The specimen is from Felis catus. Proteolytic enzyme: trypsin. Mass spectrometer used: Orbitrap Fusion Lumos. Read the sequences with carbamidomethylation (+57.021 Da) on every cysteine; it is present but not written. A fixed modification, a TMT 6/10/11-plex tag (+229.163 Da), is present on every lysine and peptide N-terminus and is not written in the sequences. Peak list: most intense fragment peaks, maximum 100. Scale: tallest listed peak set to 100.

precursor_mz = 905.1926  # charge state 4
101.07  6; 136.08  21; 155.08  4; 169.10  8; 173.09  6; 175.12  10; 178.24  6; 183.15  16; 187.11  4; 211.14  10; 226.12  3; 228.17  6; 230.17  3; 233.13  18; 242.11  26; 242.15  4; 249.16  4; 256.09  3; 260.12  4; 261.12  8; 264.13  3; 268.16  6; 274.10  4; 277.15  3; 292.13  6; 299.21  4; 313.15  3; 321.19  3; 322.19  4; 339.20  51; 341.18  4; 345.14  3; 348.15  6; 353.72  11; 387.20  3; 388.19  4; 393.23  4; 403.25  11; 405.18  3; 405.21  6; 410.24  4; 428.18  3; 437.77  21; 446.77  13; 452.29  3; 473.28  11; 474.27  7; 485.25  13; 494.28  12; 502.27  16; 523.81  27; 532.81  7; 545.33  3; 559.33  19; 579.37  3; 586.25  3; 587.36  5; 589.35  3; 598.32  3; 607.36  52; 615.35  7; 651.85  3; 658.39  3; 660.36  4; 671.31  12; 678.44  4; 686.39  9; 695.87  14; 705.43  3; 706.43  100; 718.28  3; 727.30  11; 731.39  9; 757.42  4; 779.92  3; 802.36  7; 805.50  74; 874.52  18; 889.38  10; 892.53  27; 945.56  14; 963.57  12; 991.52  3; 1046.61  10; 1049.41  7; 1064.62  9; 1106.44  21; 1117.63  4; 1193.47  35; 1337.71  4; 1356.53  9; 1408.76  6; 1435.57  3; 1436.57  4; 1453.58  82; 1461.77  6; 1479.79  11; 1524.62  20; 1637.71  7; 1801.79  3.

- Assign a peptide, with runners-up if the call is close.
  YTIVVSATASDAAPLQYLAPYSGCSMGEYFR
Confidence: near certain, 99%
Other candidates: none

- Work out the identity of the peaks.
  101.07 imm. Q, 136.08 imm. Y, 155.08 int AT-H2O, 169.10 int AP, 173.09 int AT, 175.12 y1, 183.15 int PL-CO, 187.11 int VS, 211.14 int PL, 230.17 whole tag, 233.13 int PY-CO, 242.11 int SAT-H2O, 242.15 int LQ, 249.16 int YL-CO, 256.09 int ASD-H2O, 260.12 int SAT, 261.12 int PY, 264.13 int QY-CO, 274.10 int ASD, 277.15 int YL, 292.13 int QY, 322.19 y2, 339.20 int PLQ, 345.14 int ASDA, 348.15 int PYS, 393.23 b1, 405.18 int PYSG, 405.21 int LQY, 410.24 int APLQ, 485.25 y3, 494.28 b2, 502.27 int PLQY, 579.37 a3, 589.35 b3-H2O, 607.36 b3, 615.35 int PLQYL, 671.31 y5, 678.44 a4, 686.39 int PLQYLA, 706.43 b4, 718.28 y12-H2O++, 727.30 y12++, 802.36 y6, 805.50 b5, 874.52 b6-H2O, 889.38 y7, 892.53 b6, 945.56 b7-H2O, 963.57 b7, 1046.61 b8-H2O, 1049.41 y8, 1064.62 b8, 1106.44 y9, 1117.63 b9-H2O, 1193.47 y10, 1337.71 b11, 1356.53 y11, 1408.76 b12, 1435.57 y12-H2O, 1436.57 y12-NH3, 1453.58 y12, 1461.77 b13-H2O, 1479.79 b13, 1524.62 y13, 1637.71 y14

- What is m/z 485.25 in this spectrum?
  m/z 485.25 = y3; the last 3 residues (YFR), charge 1+.

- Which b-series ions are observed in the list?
  b1, b2, b3, b4, b5, b6, b7, b8, b11, b12 and b13.

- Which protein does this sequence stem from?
  ATP synthase subunit alpha (ATP5F1A, A0ABI7YD11), residues 271 to 301.